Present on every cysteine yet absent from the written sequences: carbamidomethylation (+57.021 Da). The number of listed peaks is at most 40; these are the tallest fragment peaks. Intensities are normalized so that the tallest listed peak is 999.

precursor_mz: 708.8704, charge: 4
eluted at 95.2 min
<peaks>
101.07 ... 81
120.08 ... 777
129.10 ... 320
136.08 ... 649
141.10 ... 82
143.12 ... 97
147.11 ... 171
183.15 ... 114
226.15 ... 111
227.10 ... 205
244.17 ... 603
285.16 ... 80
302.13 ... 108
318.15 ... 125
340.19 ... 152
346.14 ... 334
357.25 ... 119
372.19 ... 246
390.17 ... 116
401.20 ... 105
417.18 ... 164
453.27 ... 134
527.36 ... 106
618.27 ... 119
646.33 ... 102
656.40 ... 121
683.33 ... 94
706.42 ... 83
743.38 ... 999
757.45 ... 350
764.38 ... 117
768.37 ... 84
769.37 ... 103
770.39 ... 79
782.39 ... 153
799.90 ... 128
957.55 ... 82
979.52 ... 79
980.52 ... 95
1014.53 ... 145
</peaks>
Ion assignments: 101.07 Imm-Q, 120.08 Imm-F, 129.10 a1, 136.08 Imm-Y, 147.11 y1, 226.15 y2-H2O, 227.10 PE internal, 244.17 y2, 285.16 b2, 302.13 TEA internal, 357.25 y3, 390.17 PEY internal, 401.20 TEAV internal, 527.36 y5, 618.27 PEYLD internal, 656.40 y6, 683.33 b5, 757.45 y7, 764.38 b12++, 769.37 b19+++, 782.39 b6, 799.90 b13++, 957.55 y9
Likeliest peptide: (+43.01)-IQFHNVKPEYLDAYNSLTEAVLPK, confident
Modifications: carbamylation on the N-terminus | Molecular formula: C130H198N32O39 | Mass error: +1.1 ppm | Organism: Homo sapiens | Order not shown by the fragments: I1-Q2, F3-N5, K7-D12, Y14-N15, S16-L17, A20-V21

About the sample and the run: The sample was sourced from Homo sapiens. Sample details: material: liver tissue; method: LC-MS/MS, Q Exactive HF. The peptides result from digestion with trypsin. Method used for fragmentation: HCD.